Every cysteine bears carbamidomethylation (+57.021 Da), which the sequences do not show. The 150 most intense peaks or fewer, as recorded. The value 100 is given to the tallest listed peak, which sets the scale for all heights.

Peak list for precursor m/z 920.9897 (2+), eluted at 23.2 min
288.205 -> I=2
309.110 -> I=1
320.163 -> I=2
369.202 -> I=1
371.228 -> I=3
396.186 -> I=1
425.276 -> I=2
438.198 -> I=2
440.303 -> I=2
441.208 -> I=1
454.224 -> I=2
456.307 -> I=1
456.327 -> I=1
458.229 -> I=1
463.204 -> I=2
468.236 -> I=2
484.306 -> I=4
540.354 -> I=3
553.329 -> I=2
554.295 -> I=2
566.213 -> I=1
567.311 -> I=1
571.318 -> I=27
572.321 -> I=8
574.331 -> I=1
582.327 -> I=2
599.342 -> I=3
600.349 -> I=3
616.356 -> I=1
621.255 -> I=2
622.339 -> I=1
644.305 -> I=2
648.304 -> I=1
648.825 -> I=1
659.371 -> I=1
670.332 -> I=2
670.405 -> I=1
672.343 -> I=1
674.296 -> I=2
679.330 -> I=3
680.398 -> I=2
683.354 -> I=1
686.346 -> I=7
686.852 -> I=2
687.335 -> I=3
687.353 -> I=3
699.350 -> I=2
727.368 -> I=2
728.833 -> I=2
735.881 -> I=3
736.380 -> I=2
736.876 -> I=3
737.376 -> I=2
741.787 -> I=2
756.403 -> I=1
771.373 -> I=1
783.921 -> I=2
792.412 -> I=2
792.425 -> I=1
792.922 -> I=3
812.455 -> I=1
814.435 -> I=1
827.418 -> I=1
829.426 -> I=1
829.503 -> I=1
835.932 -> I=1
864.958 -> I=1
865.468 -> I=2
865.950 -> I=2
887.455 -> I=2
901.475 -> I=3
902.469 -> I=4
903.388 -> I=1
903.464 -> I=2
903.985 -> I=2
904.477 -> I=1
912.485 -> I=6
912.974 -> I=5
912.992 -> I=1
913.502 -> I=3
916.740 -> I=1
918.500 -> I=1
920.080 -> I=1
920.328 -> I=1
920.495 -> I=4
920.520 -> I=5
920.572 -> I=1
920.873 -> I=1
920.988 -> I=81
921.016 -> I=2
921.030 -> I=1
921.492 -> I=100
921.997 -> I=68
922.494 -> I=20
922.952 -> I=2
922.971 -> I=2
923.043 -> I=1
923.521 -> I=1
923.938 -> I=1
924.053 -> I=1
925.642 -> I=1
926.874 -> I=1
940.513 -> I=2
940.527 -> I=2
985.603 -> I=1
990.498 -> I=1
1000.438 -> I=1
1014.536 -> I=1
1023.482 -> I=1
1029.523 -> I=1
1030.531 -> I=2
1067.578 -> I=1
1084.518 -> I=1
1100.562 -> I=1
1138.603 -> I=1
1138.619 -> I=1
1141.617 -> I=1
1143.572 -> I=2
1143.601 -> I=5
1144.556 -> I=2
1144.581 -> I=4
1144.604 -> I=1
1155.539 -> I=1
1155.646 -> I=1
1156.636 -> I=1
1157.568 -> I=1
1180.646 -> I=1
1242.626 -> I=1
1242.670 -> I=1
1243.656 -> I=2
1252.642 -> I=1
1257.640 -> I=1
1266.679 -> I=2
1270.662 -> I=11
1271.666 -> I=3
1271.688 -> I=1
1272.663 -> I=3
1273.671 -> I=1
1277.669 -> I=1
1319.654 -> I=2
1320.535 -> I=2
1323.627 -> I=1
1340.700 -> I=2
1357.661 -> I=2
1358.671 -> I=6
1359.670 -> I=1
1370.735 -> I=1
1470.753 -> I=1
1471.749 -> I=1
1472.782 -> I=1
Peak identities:
288.205,y2
571.318,y5
686.346,y6
814.435,y7
901.475,y8
1029.523,y9
1143.572,y10
1242.626,y11
1357.661,y12
679.330,y12²⁺
1470.753,y13
735.881,y13²⁺
792.425,y14²⁺
835.932,y15²⁺
371.228,b4
484.306,b5
599.342,b6
812.455,b8
940.513,b9
1155.646,b11
1270.662,b12
554.295,y5-NH3
670.332,y12-H2O²⁺
727.368,y13-NH3²⁺
783.921,y14-NH3²⁺
827.418,y15-NH3²⁺
680.398,b7-H2O
1138.619,b11-NH3
1252.642,b12-H2O
1242.670,a12
912.485,p-NH3²⁺
920.988,p²⁺
572.321,y5 M+1
687.353,y6 M+1
736.380,y13²⁺ M+1
736.876,y13²⁺ M+2
737.376,y13²⁺ M+3
792.922,y14²⁺ M+1
912.992,p-NH3²⁺ M+1
921.492,p²⁺ M+1
921.997,p²⁺ M+2
922.494,p²⁺ M+3
1271.666,b12 M+1
1272.663,b12 M+2
1273.671,b12 M+3
Best match: IGSLIDVNQSKDPEGLR
Confidence: confident, 99%
Modifications: none
Chemical formula: C78H133N23O28
Monoisotopic mass: 1839.9690 Da
Matched intensity: 71%
Bond coverage: 12 of 16
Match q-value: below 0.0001
Precursor neutral mass: 1839.965 Da
Stretches of unproven order: I1-G2, P13-G15, L16-R17

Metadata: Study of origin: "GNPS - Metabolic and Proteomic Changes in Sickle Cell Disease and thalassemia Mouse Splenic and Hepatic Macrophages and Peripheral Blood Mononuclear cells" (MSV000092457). Sample origin: Mus musculus. Conditions of this sample: material: spleen macrophages; health: beta-thalassemia; genotype: Hbbth3/+ (heterozygous beta1/beta2 globin deletion). The protease used was trypsin. Acquired on timsTOF Pro 2.